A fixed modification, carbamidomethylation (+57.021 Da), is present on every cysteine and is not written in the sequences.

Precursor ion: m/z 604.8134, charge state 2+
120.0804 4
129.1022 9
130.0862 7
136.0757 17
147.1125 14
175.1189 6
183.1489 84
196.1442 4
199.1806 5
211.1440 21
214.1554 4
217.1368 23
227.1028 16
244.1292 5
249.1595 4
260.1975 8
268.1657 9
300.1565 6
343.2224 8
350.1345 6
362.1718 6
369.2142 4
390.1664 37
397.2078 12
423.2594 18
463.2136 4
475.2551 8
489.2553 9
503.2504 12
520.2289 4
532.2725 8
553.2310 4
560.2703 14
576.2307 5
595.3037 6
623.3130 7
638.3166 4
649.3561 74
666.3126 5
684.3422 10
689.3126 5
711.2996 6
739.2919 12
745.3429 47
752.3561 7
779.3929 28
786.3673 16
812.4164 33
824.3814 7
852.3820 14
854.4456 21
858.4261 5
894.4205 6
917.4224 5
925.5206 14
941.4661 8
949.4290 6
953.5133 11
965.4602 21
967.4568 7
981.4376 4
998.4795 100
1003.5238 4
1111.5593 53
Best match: PLGEYPEYIK
Posterior probability: 0.99
PTMs: none; Elemental formula: C58H85N11O17; Observed mass: 1207.612 Da; Stretches of unproven order: P6-E7
Matched peaks: y1-H2O at 129.1022 | y1-NH3 at 130.0862 | immonium Y at 136.0757 | y1 at 147.1125 | a2 at 183.1489 | b2 at 211.1440 | int. PE at 227.1028 | y2 at 260.1975 | b3 at 268.1657 | int. LGE at 300.1565 | int. GEY at 350.1345 | a4 at 369.2142 | int. EYP at 390.1664 | b4 at 397.2078 | y3 at 423.2594 | int. PEYI at 503.2504 | a5 at 532.2725 | int. YPEY at 553.2310 | b5 at 560.2703 | y5 at 649.3561 | b7 at 786.3673 | y6 at 812.4164 | y7 at 941.4661 | b8 at 949.4290 | y8 at 998.4795 | y9 at 1111.5593

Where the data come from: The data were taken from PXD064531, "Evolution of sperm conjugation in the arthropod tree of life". Conditions of this sample: organism: Cuerna striata; material: spermatostyles (pooled from several males); extract: SDS-PAGE gel slice, in-gel tryptic digest; fraction: gel slice 4. The protease used was trypsin. Acquisition instrument: Orbitrap Fusion Lumos.